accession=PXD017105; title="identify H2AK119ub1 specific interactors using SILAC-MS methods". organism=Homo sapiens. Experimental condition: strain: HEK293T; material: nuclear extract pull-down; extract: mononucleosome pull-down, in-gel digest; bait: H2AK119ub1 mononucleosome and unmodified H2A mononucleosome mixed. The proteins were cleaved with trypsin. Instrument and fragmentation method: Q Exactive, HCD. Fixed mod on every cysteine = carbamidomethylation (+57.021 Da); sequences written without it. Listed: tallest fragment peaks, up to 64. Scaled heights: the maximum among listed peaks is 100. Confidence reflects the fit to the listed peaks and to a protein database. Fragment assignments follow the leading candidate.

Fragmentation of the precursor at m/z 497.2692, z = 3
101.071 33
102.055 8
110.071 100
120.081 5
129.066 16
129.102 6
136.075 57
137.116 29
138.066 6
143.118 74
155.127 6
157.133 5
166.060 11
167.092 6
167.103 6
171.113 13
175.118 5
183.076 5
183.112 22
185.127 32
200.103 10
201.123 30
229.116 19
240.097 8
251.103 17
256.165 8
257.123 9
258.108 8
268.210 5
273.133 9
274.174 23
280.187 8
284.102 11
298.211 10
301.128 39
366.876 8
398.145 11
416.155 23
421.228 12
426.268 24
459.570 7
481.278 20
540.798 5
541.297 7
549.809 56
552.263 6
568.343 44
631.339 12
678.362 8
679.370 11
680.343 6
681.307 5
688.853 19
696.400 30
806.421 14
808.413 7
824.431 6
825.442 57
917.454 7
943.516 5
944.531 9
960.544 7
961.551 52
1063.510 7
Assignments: 185.13: y1; 298.21: y2; 426.27: y3; 568.34: y5; 696.40: y6; 825.44: y7; 961.55: y8; 481.28: y8++; 549.81: y9++; 366.88: y9+++; 631.34: y10++; 421.23: y10+++; 688.85: y11++; 459.57: y11+++; 229.12: b2; 679.37: y6-NH3; 808.41: y7-NH3; 944.53: y8-NH3; 540.80: y9-H2O++; 541.30: y9-NH3++; 680.34: y11-NH3++; 201.12: a2; 200.10: int QA; 240.10: int EQ-H2O; 258.11: int EQ; 273.13: int YH-CO; 274.17: int HK(+8); 301.13: int YH; 416.16: int DYH; 552.26: int DYHK(+8); 101.07: Q immonium; 102.06: E immonium; 110.07: H immonium; 136.08: Y immonium
Possible peptides:
#1 LDYHK(+8)EQAAQLR(+10): 99%
Modified residues: a heavy SILAC label on K5 and a heavy SILAC label on R12
Molecular formula: C52[13C]12H102N14[15N]6O20
Monoisotopic mass: 1488.7804 Da
Protein match: Replication factor C subunit 3 (RFC3, P40938)
Location: 16-27
Species: Homo sapiens
Observed mass: 1488.786 Da
Order not fixed by the main ion series: none